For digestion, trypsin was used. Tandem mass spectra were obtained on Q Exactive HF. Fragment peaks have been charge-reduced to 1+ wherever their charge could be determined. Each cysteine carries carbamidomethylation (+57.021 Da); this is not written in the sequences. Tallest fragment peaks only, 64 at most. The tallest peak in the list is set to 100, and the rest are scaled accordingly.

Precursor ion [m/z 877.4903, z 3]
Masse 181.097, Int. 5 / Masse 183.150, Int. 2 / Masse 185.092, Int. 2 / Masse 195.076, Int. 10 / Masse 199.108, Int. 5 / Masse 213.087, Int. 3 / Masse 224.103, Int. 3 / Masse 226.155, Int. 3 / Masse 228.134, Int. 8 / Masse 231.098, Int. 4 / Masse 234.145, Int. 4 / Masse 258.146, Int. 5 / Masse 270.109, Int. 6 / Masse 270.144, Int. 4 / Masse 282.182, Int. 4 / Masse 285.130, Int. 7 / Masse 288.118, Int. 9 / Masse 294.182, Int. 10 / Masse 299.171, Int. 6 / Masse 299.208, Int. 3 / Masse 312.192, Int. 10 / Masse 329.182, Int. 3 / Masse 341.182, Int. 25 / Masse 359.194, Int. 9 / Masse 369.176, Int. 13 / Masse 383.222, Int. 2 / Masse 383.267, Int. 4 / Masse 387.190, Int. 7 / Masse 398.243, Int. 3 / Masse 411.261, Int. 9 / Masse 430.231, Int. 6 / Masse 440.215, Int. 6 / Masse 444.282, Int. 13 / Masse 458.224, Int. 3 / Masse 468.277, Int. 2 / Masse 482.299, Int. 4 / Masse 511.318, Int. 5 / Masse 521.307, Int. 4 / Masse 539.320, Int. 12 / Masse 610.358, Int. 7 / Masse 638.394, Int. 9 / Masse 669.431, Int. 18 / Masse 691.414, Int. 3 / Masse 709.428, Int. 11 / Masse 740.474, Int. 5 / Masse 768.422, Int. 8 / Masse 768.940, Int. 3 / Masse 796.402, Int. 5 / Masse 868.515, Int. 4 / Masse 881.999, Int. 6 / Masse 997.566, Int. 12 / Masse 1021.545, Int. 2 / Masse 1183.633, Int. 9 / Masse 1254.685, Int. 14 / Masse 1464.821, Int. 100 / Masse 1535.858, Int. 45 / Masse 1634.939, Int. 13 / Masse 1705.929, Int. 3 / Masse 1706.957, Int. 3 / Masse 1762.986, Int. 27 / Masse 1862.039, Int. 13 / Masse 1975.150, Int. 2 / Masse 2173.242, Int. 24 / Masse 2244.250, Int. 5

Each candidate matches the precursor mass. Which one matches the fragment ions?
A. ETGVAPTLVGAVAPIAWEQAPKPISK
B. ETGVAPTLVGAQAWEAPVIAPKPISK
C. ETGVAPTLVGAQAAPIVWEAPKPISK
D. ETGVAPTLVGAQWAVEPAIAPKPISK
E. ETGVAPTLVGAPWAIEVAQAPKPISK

A
Matches (b and y ions) = 22 for A, 15 for B, 15 for C, 16 for D and 16 for E.

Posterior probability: 99%
Identified fragments:
ion	m/z
PT-H2O internal	181.10
PT internal	199.11
b2-H2O+	213.09
PK internal	226.16
GVA internal	228.13
b2+	231.10
y2+	234.15
TGV internal	258.15
b3-H2O+	270.11
APT internal	270.14
API internal	282.18
b3+	288.12
PTL-H2O internal	294.18
GAVA internal	299.17
PTL internal	312.19
TGVA internal	329.18
a4+	359.19
b4-H2O+	369.18
b4+	387.19
PTLV internal	411.26
a5+	430.23
b5-H2O+	440.22
y4+	444.28
b5+	458.22
PTLVGA internal	539.32
y6+	669.43
y7+	740.47
y14++	768.42
y8+	868.52
y17++	882.00
y9+	997.57
y10+	1183.63
y11+	1254.69
y13+	1464.82
y14+	1535.86
y15+	1634.94
y17+	1762.99
y18+	1862.04
y19+	1975.15
y21+	2173.24
y22+	2244.25